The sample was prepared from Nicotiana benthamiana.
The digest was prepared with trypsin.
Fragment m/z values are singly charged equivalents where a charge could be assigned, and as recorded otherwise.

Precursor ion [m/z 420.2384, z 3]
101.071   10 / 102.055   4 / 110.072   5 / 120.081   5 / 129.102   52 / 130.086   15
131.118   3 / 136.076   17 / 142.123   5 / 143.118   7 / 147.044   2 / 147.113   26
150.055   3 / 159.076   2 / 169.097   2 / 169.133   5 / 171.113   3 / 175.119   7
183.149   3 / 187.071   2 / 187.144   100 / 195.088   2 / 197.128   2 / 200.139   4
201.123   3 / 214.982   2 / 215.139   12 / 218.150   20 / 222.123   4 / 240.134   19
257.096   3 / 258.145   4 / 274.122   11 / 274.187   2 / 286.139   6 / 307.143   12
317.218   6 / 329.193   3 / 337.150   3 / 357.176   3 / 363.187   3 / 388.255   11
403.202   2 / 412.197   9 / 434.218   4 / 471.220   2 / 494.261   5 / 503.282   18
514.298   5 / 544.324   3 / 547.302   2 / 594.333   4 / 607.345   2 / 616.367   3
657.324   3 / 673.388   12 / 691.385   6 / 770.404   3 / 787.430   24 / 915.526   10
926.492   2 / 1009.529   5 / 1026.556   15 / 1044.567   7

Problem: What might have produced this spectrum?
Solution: TIEKNGLDAVAK
Assignment confidence: 99%
Other possibilities: none in contention

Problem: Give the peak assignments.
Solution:
- y1, 147.11
- y2, 218.15
- y3, 317.22
- y4, 388.26
- y5, 503.28
- y6, 616.37
- y7, 673.39
- y8, 787.43
- y9, 915.53
- y10, 1044.57
- b2, 215.14
- y1-H2O, 129.10
- y1-NH3, 130.09
- y2-H2O, 200.14
- y2-NH3, 201.12
- y8-NH3, 770.40
- y10-H2O, 1026.56
- b2-H2O, 197.13
- a2, 187.14
- int. GL-CO, 143.12
- int. DA-CO, 159.08
- int. GL, 171.11
- int. DA, 187.07
- int. EK-H2O, 240.13
- int. EK, 258.15
- int. GLD, 286.14
- int. GLDA, 357.18
- immonium E, 102.06

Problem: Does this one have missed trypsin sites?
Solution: 1, located after K4.

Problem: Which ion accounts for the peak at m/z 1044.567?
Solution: The signal at m/z 1044.567 is annotated y10: the last 10 residues (EKNGLDAVAK), charge 1+.

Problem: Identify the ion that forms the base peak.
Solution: That's a2 at m/z 187.144, in other words the first 2 residues (TI), charge 1+, minus CO.